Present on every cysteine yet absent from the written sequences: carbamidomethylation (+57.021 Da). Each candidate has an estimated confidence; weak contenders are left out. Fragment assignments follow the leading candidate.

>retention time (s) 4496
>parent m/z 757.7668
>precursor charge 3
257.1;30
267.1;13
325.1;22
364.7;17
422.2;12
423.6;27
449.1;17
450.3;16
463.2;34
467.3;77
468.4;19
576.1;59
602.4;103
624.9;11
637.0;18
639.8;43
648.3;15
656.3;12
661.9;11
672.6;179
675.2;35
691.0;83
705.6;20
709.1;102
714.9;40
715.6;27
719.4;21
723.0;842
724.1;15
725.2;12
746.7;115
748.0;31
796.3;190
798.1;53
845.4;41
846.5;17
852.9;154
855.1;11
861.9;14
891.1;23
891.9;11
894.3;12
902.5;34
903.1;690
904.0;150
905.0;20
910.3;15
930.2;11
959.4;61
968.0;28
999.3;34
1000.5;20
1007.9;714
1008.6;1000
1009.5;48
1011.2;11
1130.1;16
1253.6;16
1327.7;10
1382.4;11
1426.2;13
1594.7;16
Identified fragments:
mz,ion
257.1,b3
467.3,b5
468.4,b5 isotope
602.4,y17+++
672.6,y19+++
691.0,y13++
798.1,y15++
903.1,y17++
959.4,y18++
999.3,y19-H2O++
1007.9,y19++
1327.7,b13
Peptide matches:
* AGQPLPLTLPPELVPPSFRGGK 0.90
Modifications: none
Cleavages seen: 6 of 21

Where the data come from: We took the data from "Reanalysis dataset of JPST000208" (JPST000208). Derived from Homo sapiens. Recorded for this sample: material: cultured cells; health: colorectal cancer; mixed cell lines: SW480 (non-metastatic) and SW620 (metastatic). Digest: trypsin. Source instrument: LTQ Orbitrap Velos. Fragment m/z values are accurate only to about 0.5.